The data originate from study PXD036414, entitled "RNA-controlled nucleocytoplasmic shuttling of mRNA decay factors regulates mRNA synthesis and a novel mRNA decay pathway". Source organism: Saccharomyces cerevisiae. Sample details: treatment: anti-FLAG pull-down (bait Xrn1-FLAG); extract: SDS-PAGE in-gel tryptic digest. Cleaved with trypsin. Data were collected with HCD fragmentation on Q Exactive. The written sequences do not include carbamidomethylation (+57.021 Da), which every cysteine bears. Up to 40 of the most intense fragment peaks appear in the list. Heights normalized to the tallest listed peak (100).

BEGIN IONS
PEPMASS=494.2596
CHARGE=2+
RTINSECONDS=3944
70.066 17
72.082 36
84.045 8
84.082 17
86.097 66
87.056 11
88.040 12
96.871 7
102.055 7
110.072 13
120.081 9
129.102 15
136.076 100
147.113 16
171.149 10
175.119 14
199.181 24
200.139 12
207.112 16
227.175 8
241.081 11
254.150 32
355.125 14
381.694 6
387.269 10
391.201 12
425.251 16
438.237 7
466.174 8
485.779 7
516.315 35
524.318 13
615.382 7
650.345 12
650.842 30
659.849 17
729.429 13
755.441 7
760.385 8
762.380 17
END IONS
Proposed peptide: EENVELVR
Probability: 0.99
Close rivals: none
PTMs: none; Chemical formula: C41H70N12O16; Calculated mass: 986.5033 Da; Bonds covered: 5 of 7; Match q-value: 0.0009; Species: Saccharomyces cerevisiae
Labelled peaks: 86.097 imm. L/I; 72.082 imm. V; 516.315 y4; 175.119 y1; 355.125 b3-H2O; 729.429 y6; 87.056 imm. N; 241.081 b2-H2O; 387.269 y3; 84.045 imm. E-H2O; 102.055 a1; 615.382 y5